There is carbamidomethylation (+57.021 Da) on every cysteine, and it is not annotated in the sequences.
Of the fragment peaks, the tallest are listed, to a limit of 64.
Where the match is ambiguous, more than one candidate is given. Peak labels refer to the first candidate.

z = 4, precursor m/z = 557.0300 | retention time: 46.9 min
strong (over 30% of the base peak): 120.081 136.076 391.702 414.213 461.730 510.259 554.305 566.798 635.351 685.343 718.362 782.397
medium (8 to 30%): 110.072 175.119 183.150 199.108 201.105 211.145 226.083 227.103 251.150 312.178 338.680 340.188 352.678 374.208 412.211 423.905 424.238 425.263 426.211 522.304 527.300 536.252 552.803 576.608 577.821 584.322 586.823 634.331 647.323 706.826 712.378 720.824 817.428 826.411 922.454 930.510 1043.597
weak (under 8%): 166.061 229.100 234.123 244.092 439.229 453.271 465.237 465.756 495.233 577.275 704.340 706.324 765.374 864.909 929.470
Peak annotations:
175.12  y1
312.18  y2
425.26  y3
554.31  y4
685.34  y5
782.40  y6
391.70  y6(2+)
929.47  y7
465.24  y7(2+)
765.37  y6-NH3
374.21  int PLY
110.07  H immonium
120.08  F immonium
136.08  Y immonium
Sequence: [+42.0106]-NKDHPAFAPLYFPMELHR
Posterior probability: 90%
Also possible: -
From protein: Heme oxygenase 2 (HMOX2, P30519) | Species: Homo sapiens | Order not fixed by the main ion series: N1-Y11

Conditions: The biological source of the sample is Homo sapiens. The protease used was trypsin. Precursor fragmentation: HCD.